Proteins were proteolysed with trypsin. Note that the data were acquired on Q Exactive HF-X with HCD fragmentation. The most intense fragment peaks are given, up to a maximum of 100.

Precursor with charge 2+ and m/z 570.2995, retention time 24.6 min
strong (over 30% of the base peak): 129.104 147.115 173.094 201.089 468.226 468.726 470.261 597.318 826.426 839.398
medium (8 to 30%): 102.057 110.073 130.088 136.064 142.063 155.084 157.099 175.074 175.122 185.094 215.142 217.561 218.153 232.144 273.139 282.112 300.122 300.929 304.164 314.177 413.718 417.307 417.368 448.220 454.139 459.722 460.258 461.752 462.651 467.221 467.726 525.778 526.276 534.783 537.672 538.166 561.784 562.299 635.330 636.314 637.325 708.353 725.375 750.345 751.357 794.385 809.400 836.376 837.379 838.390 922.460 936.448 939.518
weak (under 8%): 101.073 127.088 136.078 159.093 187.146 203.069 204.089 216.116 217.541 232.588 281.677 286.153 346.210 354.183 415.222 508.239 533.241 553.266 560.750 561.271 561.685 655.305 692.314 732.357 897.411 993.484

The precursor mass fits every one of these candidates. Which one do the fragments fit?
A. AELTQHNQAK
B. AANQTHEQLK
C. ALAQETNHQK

Best fit: A

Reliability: 99%
Annotation:
m/z 147.115: y1
m/z 218.153: y2
m/z 346.210: y3
m/z 460.258: y4
m/z 597.318: y5
m/z 725.375: y6
m/z 826.426: y7
m/z 413.718: y7^2
m/z 939.518: y8
m/z 470.261: y8^2
m/z 534.783: y9^2
m/z 201.089: b2
m/z 314.177: b3
m/z 415.222: b4
m/z 794.385: b7
m/z 922.460: b8
m/z 993.484: b9
m/z 129.104: y1-H2O
m/z 130.088: y1-NH3
m/z 708.353: y6-NH3
m/z 809.400: y7-NH3
m/z 461.752: y8-NH3^2
m/z 525.778: y9-H2O^2
m/z 526.276: y9-NH3^2
m/z 173.094: a2
m/z 561.784: precursor-NH3^2
m/z 101.073: imm Q
m/z 102.057: imm E
m/z 110.073: imm H